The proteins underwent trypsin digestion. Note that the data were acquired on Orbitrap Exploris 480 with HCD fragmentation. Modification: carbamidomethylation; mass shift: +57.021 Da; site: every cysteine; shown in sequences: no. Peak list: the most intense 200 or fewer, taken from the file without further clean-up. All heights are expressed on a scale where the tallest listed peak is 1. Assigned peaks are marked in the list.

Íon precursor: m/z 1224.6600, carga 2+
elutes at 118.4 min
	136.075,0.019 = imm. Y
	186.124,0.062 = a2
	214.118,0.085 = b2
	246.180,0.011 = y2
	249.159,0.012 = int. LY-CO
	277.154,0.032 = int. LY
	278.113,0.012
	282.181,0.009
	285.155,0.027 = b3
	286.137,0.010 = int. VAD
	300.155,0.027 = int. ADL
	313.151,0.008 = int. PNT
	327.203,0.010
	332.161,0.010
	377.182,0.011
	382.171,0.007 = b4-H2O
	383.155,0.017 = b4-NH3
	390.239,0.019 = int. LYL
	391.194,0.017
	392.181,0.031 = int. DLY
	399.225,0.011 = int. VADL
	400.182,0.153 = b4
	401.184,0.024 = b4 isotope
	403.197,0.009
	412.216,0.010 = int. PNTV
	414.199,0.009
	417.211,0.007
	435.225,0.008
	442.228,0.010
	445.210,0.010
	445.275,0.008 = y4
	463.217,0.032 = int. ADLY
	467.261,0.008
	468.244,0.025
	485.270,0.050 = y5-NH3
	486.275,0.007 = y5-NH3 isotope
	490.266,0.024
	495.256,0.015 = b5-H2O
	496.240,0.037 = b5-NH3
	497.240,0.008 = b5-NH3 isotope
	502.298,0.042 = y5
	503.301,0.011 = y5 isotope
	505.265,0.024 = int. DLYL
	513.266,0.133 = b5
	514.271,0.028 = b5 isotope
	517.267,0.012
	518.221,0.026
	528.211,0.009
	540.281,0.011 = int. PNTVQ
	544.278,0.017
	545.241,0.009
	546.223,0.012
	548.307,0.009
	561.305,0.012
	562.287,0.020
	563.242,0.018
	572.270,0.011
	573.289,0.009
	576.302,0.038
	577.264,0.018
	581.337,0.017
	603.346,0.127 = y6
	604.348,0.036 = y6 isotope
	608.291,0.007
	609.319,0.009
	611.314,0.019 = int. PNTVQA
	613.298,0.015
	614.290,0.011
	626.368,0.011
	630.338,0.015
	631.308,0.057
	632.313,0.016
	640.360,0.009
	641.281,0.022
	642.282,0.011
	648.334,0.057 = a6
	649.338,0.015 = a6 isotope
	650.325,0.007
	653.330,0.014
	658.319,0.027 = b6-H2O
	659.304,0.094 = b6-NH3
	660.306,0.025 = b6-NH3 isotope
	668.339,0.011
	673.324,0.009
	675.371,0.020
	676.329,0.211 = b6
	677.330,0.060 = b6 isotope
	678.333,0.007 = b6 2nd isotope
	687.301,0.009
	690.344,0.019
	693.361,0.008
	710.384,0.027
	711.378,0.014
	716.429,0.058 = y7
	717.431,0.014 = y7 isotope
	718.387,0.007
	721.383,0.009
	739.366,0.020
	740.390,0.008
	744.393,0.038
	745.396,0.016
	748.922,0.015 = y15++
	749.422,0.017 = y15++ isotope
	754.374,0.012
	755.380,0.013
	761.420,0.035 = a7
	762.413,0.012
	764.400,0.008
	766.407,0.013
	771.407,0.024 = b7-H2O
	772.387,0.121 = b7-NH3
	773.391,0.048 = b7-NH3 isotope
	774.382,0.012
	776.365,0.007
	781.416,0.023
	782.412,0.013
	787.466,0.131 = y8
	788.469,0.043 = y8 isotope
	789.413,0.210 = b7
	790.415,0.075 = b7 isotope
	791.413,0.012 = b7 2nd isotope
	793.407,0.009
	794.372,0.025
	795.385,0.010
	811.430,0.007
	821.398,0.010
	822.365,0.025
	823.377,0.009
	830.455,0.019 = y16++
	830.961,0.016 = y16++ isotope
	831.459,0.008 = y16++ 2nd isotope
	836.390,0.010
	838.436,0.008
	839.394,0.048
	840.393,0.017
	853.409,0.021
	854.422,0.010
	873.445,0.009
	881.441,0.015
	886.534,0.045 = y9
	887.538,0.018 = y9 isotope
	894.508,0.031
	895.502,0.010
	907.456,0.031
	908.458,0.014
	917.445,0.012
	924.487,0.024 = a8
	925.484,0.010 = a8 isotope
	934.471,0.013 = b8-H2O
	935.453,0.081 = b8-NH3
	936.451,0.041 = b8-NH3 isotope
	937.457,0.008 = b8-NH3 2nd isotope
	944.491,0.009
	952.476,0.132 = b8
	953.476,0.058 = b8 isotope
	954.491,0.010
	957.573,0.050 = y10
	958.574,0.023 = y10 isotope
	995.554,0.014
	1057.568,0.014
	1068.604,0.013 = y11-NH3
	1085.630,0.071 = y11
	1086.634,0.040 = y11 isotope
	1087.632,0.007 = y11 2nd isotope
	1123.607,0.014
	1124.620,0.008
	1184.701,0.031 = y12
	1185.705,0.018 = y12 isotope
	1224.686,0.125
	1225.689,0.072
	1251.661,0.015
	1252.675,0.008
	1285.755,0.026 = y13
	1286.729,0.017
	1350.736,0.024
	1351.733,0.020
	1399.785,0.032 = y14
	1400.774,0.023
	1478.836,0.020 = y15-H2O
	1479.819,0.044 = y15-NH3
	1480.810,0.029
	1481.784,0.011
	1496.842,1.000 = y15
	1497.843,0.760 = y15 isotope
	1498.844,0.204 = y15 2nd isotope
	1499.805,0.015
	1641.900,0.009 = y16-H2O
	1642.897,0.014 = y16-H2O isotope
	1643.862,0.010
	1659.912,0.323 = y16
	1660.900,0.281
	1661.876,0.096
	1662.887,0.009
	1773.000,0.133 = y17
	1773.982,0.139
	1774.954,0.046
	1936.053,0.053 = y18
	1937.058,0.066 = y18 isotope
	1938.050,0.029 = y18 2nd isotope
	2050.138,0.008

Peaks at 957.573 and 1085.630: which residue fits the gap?
The step is 128.057; glutamine (Q) has residue mass 128.059 and matches it.

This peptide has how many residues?
Number of residues: 23.

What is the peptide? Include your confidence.
#1 NVADLYLYPNTVQAVAITGAQVK (99%)

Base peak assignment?
That peak, m/z 1496.842, is y15: the last 15 residues (PNTVQAVAITGAQVK), charge 1+.

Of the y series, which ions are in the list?
y2, y4, y5, y6, y7, y8, y9, y10, y11, y12, y13, y14, y15, y16, y17 and y18.